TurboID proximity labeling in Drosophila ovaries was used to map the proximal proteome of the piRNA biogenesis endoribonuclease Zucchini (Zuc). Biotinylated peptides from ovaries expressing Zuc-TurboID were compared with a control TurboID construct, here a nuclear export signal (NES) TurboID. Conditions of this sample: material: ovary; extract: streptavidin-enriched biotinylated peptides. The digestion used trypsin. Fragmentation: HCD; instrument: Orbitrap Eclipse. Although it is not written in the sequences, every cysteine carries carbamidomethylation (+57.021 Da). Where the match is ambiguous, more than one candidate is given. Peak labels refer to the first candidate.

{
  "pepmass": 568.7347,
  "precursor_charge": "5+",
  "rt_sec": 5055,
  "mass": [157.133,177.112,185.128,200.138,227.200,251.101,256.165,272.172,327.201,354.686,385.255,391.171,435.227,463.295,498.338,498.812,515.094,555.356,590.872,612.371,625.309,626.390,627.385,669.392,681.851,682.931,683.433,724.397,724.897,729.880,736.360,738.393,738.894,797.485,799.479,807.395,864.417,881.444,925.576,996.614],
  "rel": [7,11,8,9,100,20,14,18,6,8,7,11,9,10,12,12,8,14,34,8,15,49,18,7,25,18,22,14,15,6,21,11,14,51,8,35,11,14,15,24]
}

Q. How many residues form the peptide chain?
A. It contains 26 residues.

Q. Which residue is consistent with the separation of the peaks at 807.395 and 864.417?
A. Difference 57.022, in line with glycine (G) (residue mass 57.021).

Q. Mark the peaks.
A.
ion	m/z
y(2)	272.17
y(3)	385.26
y(4)	498.34
y(5)	627.39
y(7)	797.49
y(8)	925.58
y(8)++	463.30
y(9)	996.61
y(9)++	498.81
y(10)++	555.36
y(11)++	590.87
y(12)++	626.39
y(13)++	682.93
b(6)	736.36
b(7)	807.40
b(8)	864.42
b(11)++	625.31
b(12)++	681.85
b(13)++	738.39
b(13)-NH3++	729.88
a(2)	251.10
internal IA-CO	157.13
internal IA	185.13
internal AK	200.14
internal IAA	256.17
internal AAIA	327.20
y(13)++ M+1	683.43
b(13)++ M+1	738.89

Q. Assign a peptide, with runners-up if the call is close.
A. DYSRTIAGKEQLLIAAIAKGLEIIPR (almost certain, 99%)

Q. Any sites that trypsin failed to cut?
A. 3 skipped, after R4, K9 and K19.

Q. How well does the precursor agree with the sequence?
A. Referenced to the computed m/z of 568.7339, the error is +1.4 ppm.